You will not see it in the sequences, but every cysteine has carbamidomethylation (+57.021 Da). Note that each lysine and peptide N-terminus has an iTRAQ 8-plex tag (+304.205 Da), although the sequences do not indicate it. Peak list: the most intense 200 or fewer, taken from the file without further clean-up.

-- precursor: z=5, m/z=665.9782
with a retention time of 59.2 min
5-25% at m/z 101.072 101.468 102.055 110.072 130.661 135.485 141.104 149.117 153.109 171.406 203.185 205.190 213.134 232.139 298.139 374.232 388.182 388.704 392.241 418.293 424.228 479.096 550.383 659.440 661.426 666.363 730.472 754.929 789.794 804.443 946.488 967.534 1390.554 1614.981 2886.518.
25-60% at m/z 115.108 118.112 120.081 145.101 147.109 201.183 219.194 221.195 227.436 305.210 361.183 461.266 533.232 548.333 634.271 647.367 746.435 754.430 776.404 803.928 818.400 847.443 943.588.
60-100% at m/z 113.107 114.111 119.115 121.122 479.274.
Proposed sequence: SSPAEALKDLVDKLQALTGDEGR, 0.99
Modified residues: only the fixed ones
Monoisotopic mass: 3324.8657 Da
Precursor mass error: -3.3 ppm
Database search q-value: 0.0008
Observed mass: 3324.855 Da
Order not shown by the fragments: P3-A4, L7-K8, L10-V11, K13-Q15, A16-L17, G19-D20, G22-R23
Identified fragments: 101.072 -> Q immonium, 102.055 -> E immonium, 113.107 -> tag reporter, 114.111 -> tag reporter, 115.108 -> tag reporter, 118.112 -> tag reporter, 119.115 -> tag reporter, 121.122 -> tag reporter, 232.139 -> y2, 298.139 -> int(PAE), 305.210 -> intact tag, 361.183 -> y3, 392.241 -> b1, 461.266 -> b2-H2O, 479.274 -> b2, 533.232 -> y5, 548.333 -> a3, 634.271 -> y6, 647.367 -> b4, 746.435 -> y11²⁺, 754.430 -> b9²⁺, 754.929 -> b9²⁺ isotope, 776.404 -> b5, 803.928 -> y12²⁺, 818.400 -> y8, 847.443 -> b6, 967.534 -> y15²⁺

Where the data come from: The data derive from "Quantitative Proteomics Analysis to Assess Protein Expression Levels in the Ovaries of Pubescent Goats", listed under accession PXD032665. Species sampled: Capra hircus. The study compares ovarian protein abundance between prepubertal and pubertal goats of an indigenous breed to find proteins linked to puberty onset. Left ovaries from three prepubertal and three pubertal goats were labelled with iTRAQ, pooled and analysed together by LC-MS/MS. The sample: strain: Anhui white goat; material: ovary; itraq mix: prepubertal and pubertal ovaries. Peptides were produced with trypsin as the protease. Instrument | Q Exactive HF.